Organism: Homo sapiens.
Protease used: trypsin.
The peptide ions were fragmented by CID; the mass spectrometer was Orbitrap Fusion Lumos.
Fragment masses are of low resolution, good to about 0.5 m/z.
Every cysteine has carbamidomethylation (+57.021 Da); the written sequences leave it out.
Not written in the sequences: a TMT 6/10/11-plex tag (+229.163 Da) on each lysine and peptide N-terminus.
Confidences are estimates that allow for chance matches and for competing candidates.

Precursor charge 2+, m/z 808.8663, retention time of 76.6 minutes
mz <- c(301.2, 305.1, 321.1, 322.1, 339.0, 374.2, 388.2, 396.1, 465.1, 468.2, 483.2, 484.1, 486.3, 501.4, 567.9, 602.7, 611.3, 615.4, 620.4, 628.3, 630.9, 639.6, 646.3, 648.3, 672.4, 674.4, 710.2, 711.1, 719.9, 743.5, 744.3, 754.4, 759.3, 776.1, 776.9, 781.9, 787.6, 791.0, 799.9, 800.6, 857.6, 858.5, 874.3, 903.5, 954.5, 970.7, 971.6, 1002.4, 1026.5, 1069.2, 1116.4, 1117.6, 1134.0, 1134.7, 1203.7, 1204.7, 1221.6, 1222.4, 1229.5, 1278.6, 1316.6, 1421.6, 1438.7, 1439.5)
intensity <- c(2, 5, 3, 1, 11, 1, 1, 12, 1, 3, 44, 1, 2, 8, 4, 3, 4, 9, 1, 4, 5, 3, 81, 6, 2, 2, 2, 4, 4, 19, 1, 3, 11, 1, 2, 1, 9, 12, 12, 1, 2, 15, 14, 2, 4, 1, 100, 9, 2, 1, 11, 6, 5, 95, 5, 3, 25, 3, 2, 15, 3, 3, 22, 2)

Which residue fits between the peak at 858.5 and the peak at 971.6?
The spacing comes out at 113.1. That corresponds to leucine or isoleucine (L/I), residue mass 113.1.

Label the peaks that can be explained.
y2-18 321.1; y2 339.0; b2 388.2; y3 396.1; y4 483.2; y4 M+1 484.1; b3 501.4; b4 615.4; y5-18 628.3; y5 646.3; b5 672.4; b6 743.5; y6 759.3; precursor-18^2 799.9; b7 858.5; y7 874.3; b8-17 954.5; b8 971.6; y9 1002.4; y10 1116.4; b9 1134.7; b10-18 1203.7; b10 1221.6; b11 1278.6; y12 1316.6; b12-17 1421.6; b12 1438.7; b12 M+1 1439.5

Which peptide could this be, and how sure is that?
{"ASLNGADIYSGCC": "99%"}

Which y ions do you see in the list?
y2, y3, y4, y5, y6, y7, y9, y10 and y12.